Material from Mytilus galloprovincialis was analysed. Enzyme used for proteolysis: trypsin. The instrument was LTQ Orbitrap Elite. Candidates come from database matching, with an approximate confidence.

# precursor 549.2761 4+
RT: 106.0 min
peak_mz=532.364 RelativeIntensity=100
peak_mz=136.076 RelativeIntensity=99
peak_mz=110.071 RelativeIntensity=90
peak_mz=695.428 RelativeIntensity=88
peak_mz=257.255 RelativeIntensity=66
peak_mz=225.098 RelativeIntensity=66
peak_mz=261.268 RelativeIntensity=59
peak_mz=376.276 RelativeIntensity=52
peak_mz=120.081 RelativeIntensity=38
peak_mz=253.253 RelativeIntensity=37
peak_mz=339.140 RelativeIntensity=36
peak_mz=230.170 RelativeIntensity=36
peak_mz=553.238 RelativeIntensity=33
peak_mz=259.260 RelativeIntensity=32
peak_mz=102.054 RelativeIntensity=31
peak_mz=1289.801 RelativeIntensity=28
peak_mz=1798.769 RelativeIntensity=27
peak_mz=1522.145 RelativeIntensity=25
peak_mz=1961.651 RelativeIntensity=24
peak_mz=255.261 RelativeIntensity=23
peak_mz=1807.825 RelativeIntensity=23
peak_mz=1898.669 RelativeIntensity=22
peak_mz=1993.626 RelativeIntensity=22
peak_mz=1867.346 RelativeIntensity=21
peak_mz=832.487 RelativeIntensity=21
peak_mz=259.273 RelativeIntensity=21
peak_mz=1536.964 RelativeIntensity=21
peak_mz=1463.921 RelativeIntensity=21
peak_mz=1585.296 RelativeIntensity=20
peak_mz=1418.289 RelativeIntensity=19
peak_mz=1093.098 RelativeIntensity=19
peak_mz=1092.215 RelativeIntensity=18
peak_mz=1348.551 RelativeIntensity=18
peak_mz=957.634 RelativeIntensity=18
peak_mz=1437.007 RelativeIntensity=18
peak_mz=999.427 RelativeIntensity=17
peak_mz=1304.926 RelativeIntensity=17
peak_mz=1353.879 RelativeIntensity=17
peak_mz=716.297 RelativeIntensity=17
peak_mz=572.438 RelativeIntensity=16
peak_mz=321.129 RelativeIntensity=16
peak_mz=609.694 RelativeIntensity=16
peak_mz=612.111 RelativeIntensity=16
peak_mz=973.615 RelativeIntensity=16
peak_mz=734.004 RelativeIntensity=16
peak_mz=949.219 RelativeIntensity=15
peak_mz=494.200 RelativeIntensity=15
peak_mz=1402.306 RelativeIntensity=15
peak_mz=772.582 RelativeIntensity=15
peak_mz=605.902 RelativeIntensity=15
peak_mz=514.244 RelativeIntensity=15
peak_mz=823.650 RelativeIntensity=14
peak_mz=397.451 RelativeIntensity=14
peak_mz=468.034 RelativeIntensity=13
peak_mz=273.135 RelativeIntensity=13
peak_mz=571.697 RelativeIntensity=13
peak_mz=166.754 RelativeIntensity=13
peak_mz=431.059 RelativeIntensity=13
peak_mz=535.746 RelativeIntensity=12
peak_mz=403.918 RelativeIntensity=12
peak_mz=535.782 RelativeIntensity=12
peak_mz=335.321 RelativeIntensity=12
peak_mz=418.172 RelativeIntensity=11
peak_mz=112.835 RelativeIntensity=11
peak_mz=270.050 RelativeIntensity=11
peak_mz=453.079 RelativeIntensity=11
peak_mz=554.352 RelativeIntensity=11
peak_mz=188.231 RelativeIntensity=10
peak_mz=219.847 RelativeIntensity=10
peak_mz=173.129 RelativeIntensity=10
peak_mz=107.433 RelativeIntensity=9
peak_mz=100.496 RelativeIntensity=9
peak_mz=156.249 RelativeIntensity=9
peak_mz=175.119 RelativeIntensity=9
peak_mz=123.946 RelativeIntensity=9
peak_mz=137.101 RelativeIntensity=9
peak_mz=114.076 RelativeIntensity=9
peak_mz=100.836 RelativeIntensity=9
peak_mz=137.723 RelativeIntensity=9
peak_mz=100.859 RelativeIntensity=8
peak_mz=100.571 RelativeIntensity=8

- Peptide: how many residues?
  Number of residues: 17.

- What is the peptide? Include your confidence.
  SHNVDYELSSVMHYGVK[TMT6plex]
Estimated confidence: very high

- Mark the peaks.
  - 532.364: y3
- 136.076: imm. Y
- 110.071: imm. H
- 695.428: y4
- 225.098: b2
- 376.276: y1
- 339.140: b3
- 230.170: tag ion
- 553.238: b5
- 102.054: imm. E
- 832.487: y5
- 716.297: b6
- 321.129: b3-H2O

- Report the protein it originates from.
  Metalloendopeptidase (MGAL_10B038792, A0A8B6CNH6), residues 245 to 261.

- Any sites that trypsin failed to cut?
  No.

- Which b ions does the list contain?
  b2, b3, b5 and b6.

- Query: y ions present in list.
  y1, y3, y4 and y5.